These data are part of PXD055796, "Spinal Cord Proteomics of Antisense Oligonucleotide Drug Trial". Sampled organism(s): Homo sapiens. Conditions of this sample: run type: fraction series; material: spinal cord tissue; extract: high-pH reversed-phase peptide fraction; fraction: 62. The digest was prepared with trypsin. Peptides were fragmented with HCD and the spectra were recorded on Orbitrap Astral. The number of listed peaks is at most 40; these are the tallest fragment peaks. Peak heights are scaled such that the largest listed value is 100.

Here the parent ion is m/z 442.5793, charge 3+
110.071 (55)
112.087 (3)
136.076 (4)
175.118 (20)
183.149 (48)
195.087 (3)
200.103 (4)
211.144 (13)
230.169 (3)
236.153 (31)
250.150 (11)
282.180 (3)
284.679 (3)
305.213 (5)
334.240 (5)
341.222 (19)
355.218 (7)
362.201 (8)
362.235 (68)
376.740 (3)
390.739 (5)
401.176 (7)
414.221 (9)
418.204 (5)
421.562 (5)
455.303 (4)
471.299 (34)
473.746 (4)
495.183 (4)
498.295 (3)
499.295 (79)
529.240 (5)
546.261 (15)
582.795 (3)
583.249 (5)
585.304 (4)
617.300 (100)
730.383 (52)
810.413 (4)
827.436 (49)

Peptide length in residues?
9 residues long.

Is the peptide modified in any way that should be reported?
Yes. To report: a TMTpro tag on the N-terminus.

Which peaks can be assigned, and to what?
175.12 = y1; 418.20 = y3; 546.26 = y4; 617.30 = y5; 730.38 = y6; 827.44 = y7; 414.22 = y7(2+); 362.24 = b1; 499.30 = b2; 250.15 = b2(2+); 355.22 = b4(2+); 390.74 = b5(2+); 401.18 = y3-17; 529.24 = y4-17; 810.41 = y7-17; 473.75 = y8-18(2+); 334.24 = a1; 471.30 = a2; 183.15 = int(PL-28); 200.10 = int(AQ); 211.14 = int(PL); 282.18 = int(PLA); 110.07 = imm H; 112.09 = imm R-17; 305.21 = intact tag

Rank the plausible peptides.
[TMTpro]-GHPLAQNER [firm, 99%]